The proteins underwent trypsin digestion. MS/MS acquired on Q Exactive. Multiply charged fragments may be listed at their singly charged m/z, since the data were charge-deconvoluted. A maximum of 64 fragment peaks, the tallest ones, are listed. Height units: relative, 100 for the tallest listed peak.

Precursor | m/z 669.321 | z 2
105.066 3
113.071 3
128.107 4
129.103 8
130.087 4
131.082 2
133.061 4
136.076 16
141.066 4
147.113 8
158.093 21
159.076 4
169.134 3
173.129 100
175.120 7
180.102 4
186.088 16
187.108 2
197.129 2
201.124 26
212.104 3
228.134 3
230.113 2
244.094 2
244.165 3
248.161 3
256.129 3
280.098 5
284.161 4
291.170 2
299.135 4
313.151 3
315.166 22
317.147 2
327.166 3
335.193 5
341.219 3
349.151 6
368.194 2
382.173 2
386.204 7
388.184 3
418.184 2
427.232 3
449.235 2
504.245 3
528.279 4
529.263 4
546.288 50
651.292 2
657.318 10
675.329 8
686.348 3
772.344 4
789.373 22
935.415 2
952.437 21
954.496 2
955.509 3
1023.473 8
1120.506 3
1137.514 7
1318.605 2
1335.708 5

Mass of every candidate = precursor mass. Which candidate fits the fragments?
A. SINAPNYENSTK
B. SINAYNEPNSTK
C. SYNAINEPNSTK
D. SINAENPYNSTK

B - SINAYNEPNSTK. Compare the matched b and y ions: 10 for A, 13 for B, 7 for C and 10 for D.

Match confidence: firm, 99%
Assignments: y1-18 = 129.10, y1-17 = 130.09, immonium Y = 136.08, y1 = 147.11, int NA-28 = 158.09, a2 = 173.13, int NA = 186.09, b2 = 201.12, int PN = 212.10, int IN = 228.13, int NE = 244.09, y2 = 248.16, int PNS = 299.14, b3 = 315.17, y3 = 335.19, int NAY = 349.15, b4-18 = 368.19, b4 = 386.20, y4 = 449.24, y5-18 = 528.28, y5-17 = 529.26, y5 = 546.29, y6-18 = 657.32, y6 = 675.33, y7-17 = 772.34, y7 = 789.37, y8-17 = 935.42, y8 = 952.44, y9 = 1023.47, y10 = 1137.51